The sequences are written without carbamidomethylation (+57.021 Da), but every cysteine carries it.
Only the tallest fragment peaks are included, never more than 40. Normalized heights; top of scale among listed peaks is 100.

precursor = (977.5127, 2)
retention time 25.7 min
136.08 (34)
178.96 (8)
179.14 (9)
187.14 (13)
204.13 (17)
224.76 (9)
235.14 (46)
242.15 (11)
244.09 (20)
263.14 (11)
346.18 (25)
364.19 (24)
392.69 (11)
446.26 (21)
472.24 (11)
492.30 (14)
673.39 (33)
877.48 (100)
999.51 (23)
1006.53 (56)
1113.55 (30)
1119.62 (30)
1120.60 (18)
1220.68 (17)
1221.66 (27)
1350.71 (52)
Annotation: 204.13 -> y2, 446.26 -> y4, 673.39 -> y7, 877.48 -> y9, 1006.53 -> y10, 1119.62 -> y11, 1220.68 -> y12, 263.14 -> b2, 364.19 -> b3, 346.18 -> b3-H2O, 235.14 -> a2, 242.15 -> int. LQ, 136.08 -> immonium Y
Peptide candidates:
#1 YVTLQETLEGFGGILEGK: 0.99
PTMs: none
Elemental formula: C89H140N20O29
Monoisotopic mass: 1953.0095 Da
Precursor error: +0.7 ppm
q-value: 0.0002
Source protein: ATP synthase subunit beta (atpD, P55988)
Residues: 424-441
Observed mass: 1953.011 Da

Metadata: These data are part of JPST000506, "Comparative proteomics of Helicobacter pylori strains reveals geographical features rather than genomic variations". The enzyme used for digestion was trypsin.